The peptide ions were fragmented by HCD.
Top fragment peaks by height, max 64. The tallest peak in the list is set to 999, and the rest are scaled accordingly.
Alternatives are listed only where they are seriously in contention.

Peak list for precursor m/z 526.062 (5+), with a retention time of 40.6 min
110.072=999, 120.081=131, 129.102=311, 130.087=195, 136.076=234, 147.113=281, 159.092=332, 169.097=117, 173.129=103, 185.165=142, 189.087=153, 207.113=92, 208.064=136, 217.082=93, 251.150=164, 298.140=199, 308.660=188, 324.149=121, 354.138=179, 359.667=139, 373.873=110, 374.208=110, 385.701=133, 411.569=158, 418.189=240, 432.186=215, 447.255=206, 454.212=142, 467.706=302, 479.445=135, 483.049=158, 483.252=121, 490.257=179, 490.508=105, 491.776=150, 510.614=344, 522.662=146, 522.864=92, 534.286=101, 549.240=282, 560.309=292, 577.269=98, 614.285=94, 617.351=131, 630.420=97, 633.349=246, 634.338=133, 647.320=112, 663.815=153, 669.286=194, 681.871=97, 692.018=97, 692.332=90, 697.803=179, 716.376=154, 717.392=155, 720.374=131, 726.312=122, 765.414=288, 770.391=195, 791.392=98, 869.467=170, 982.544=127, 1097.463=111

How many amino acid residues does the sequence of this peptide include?
Peptide length = 23 residues.

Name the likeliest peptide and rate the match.
SEHTVDGHAYPAELHLVHWNSVK
Match confidence: very high

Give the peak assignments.
imm H = 110.072, y1-H2O+ = 129.102, y1-NH3+ = 130.087, imm Y = 136.076, y1+ = 147.113, imm W = 159.092, int. PA = 169.097, a2+ = 189.087, b2+ = 217.082, int. LH = 251.150, int. PAE = 298.140, y5-NH3++ = 308.660, b3+ = 354.138, y9+++ = 373.873, y9+++ isotope = 374.208, y6++ = 385.701, y10+++ = 411.569, b8++ = 432.186, y4+ = 447.255, b9++ = 467.706, y8++ = 491.776, y13+++ = 510.614, precursor-NH3^5 = 522.662, precursor-NH3^5 isotope = 522.864, b10++ = 549.240, y9++ = 560.309, y16+++ = 634.338, b6+ = 669.286, b13++ = 697.803, b7+ = 726.312, y13++ = 765.414, y6+ = 770.391, y7+ = 869.467, y8+ = 982.544, b10+ = 1097.463

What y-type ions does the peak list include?
y1, y4, y6, y7, y8, y9, y10, y13 and y16.